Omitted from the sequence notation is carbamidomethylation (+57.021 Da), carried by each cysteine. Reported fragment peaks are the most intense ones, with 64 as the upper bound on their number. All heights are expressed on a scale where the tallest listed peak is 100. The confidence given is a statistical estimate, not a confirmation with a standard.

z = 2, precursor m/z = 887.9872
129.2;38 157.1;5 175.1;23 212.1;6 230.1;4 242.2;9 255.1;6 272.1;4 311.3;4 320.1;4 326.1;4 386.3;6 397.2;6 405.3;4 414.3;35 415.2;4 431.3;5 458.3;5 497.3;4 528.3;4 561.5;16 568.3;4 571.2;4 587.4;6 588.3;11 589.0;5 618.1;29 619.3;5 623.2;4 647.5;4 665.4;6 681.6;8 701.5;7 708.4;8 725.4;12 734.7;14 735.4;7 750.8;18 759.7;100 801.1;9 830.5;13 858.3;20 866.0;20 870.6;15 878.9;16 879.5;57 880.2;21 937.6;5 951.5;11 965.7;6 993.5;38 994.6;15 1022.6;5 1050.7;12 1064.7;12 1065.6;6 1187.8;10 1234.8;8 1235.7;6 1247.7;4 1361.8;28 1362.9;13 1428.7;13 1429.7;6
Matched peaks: 157.1 (y1-H2O), 175.1 (y1), 230.1 (a3), 272.1 (y2-NH3), 386.3 (a4), 397.2 (b4-NH3), 414.3 (b4), 415.2 (b4 isotope), 571.2 (y6-NH3), 588.3 (y6), 681.6 (y13++), 708.4 (y7-NH3), 725.4 (y7), 759.7 (y14++), 801.1 (b16++), 878.9 (prec-H2O++), 937.6 (b9), 951.5 (y9), 1022.6 (a10), 1050.7 (b10), 1064.7 (y10), 1065.6 (y10 isotope), 1187.8 (b11), 1247.7 (y12-NH3), 1361.8 (y13), 1362.9 (y13 isotope)
First choice: AADRPTVLLLHGGGQNR (99%)
Elemental formula: C75H127N27O23
Precursor mass error: +0.0 ppm
Matched intensity: 44%
Backbone bonds with an ion: 8 of 16
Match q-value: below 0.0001
Order taken from the database: A1-D3, P5-V7, G12-N16

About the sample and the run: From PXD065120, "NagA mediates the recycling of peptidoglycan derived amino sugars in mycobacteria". The sample was taken from Mycolicibacterium smegmatis. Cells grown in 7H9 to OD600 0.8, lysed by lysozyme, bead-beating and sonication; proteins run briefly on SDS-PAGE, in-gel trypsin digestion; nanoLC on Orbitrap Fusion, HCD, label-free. Experimental condition: material: whole cells; medium: Middlebrook 7H9; time: mid-exponential phase (OD600 0.8); genotype: wild type. Protease for the digest: trypsin. Acquisition instrument: Orbitrap Fusion. Fragment tolerance: 0.5 m/z.